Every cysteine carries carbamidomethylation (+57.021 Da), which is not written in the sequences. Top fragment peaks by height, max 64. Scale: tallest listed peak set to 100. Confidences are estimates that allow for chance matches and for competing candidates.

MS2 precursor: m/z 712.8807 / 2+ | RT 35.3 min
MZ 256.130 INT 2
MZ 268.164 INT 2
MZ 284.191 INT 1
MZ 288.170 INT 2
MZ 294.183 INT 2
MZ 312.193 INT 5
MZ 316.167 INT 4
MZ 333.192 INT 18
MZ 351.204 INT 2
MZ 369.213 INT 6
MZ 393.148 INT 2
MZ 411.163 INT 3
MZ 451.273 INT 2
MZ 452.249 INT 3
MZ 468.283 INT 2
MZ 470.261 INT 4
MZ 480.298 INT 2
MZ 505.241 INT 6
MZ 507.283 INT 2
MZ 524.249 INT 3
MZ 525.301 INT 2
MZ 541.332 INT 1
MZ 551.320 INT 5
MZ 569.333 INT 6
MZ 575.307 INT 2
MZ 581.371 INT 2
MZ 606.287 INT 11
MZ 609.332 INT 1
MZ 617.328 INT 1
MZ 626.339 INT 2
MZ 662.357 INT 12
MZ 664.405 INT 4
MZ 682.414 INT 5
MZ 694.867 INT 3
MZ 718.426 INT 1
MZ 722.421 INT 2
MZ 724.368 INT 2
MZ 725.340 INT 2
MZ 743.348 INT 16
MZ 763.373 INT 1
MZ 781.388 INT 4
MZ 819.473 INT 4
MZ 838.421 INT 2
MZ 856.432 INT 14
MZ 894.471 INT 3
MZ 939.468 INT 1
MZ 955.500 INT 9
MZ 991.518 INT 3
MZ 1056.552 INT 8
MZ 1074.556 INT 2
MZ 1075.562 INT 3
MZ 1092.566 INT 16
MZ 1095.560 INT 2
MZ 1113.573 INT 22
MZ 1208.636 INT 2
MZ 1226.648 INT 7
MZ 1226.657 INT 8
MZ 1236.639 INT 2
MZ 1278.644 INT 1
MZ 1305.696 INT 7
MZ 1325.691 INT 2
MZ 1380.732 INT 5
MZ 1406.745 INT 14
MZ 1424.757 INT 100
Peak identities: y2 333.192; y4 505.241; y5 606.287; y6 743.348; y7 856.432; y8 955.500; y9 1056.552; y10 1113.573; y11 1226.657; y12++ 662.357; b3 312.193; b4 369.213; b5 470.261; b6 569.333; b7 682.414; b8 819.473; b11 1092.566; b12 1278.644; y2-NH3 316.167; y6-H2O 725.340; y7-H2O 838.421; y10-H2O 1095.560; y11-H2O 1208.636; y12-H2O 1305.696; b3-H2O 294.183; b4-H2O 351.204; b5-H2O 452.249; b6-H2O 551.320; b7-H2O 664.405; b11-H2O 1074.556; a6 541.332; precursor 1424.757; int PLG 268.164; int HTGD 411.163; int PLGTV 468.283; b11-H2O iso1 1075.562
Peptide matches:
* TPLGTVLHTGDWK [very strong]
Elemental formula: C65H101N17O19
Monoisotopic mass: 1423.7460 Da
Error: +0.6 ppm
Explained intensity: 81%
From protein: Metal-dependent hydrolase (CCNA_02012, A0A0H3C8R5)
Species: Caulobacter vibrioides
Stretches of unproven order: G10-D11

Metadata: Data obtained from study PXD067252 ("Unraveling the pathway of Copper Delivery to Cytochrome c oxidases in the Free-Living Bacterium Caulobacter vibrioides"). The sample derives from Caulobacter vibrioides NA1000. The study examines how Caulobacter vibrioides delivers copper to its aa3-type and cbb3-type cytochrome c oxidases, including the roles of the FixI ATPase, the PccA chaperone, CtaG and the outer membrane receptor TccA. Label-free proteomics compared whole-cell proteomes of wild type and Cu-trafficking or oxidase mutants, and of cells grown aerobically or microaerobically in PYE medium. Experimental condition: strain: NA1000; material: whole cells. The peptides come from proteins digested with trypsin. The mass spectrometer used for acquisition was timsTOF Pro.